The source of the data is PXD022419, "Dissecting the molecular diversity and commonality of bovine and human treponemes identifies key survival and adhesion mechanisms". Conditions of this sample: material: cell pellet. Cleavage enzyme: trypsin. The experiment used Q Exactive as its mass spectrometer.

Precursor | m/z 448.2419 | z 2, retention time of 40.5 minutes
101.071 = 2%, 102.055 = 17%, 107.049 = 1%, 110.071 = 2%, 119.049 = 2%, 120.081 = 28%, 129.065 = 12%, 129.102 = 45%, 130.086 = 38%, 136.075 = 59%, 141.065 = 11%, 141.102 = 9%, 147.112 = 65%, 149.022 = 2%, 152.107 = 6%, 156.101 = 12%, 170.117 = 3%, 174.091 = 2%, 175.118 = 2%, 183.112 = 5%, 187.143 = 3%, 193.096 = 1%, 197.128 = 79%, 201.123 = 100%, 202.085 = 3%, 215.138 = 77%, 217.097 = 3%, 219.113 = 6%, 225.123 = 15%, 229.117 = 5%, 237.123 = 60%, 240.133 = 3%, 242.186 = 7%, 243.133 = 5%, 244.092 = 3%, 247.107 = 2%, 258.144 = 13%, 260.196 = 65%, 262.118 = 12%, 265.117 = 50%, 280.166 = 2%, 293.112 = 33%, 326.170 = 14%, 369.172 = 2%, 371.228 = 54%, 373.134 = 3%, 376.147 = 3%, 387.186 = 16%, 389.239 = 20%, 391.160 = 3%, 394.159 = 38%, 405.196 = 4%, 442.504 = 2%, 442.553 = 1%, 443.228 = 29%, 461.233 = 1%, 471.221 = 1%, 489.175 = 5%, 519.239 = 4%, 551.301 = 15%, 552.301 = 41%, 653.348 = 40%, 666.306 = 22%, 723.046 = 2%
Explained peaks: 215.138 is a2, 260.196 is y2, 147.112 is y1, 237.123 is int TY-CO, 136.075 is immonium Y, 371.228 is y3-H2O, 265.117 is int TY, 129.102 is y1-H2O, 552.301 is y4, 653.348 is y5, 130.086 is y1-NH3, 394.159 is int TYE, 293.112 is int YE, 389.239 is y3, 102.055 is a1, 225.123 is b2-H2O, 326.170 is b3-H2O, 242.186 is y2-H2O, 243.133 is b2, 376.147 is int TYE-H2O, 247.107 is int TY-H2O
Candidate: ELTYEIK
Probability: 0.99
Runners-up: none close
Modifications: none | Elemental formula: C41H66N8O14 | Precursor mass error: -0.7 ppm | Bonds covered: 5 of 6 | Order taken from the database: E1-L2